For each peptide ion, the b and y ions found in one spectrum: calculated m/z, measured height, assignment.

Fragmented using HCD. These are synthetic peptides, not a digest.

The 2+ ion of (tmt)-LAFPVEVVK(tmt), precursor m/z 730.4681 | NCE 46
343.254 94 b1
376.276 42 y1
414.291 100 b2
475.344 26 y2
561.360 45 b3
574.413 16 y3
658.413 3 b4
703.455 12 y4
757.481 7 b5
802.524 4 y5
886.524 12 b6
899.576 13 y6
985.592 2 b7
1046.645 2 y7
1117.682 1 y8

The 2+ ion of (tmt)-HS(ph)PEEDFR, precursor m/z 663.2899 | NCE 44
175.119 22 y1
322.187 100 y2
367.229 13 b1
437.214 3 y3
566.257 4 y4
792.352 10 y6

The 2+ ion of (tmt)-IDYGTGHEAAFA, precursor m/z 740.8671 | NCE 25
237.123 2 y2
343.254 1 b1
458.281 4 b2
487.251 13 b7++
551.772 45 b8++
587.291 73 b9++
622.809 100 b10++
696.343 26 b11++
779.414 2 b5
836.435 5 b6
973.494 4 b7
1023.453 1 y10
1102.537 2 b8

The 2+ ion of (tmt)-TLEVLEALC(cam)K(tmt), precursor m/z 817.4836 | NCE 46
331.218 53 b1
376.276 35 y1
444.302 46 b2
536.306 23 y2
573.345 100 b3
649.390 11 y3
672.413 42 b4
720.428 11 y4
785.497 20 b5
849.470 6 y5
914.540 20 b6
962.554 4 y6
985.577 7 b7
1061.623 2 y7
1098.661 1 b8

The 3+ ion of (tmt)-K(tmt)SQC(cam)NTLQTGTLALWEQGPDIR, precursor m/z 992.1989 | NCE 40
175.119 32 y1
288.203 100 y2
337.734 4 b2++
401.763 4 b3++
481.778 14 b4++
500.283 4 y4
538.800 51 b5++
557.304 10 y5
587.428 11 b1
589.324 60 b6++
645.866 23 b7++
674.460 4 b2
685.363 11 y6
709.895 25 b8++
760.419 9 b9++
788.930 10 b10++
814.405 13 y7
839.453 10 b11++
895.995 3 b12++
899.478 3 y16++
931.514 3 b13++
962.549 3 b4
1000.485 21 y8
1076.592 11 b5
1113.569 15 y9
1177.640 11 b6
1184.606 17 y10
1297.690 9 y11
1398.738 6 y12
1418.783 4 b8
1455.759 8 y13
1556.807 7 y14

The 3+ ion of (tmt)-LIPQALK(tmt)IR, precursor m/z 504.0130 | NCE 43
175.119 37 y1
288.203 4 y2
323.234 2 y3++
343.254 77 b1
379.776 3 y4++
415.295 3 y5++
456.338 100 b2
479.324 3 y6++
527.850 89 y7++
584.392 17 y8++
611.918 15 b7++
645.461 3 y3
668.460 6 b8++
681.450 12 b4
752.487 8 b5
758.545 4 y4
829.582 6 y5
865.571 3 b6
957.641 5 y6
1054.693 30 y7
1167.777 2 y8

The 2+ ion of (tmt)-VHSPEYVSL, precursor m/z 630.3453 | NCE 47
110.071 14 H immonium
132.102 19 y1
219.134 23 y2
325.695 32 b4++
329.239 81 b1
390.216 40 b5++
466.298 92 b2
471.748 1 b6++
553.330 100 b3
650.382 3 b4
779.425 28 b5
942.488 2 b6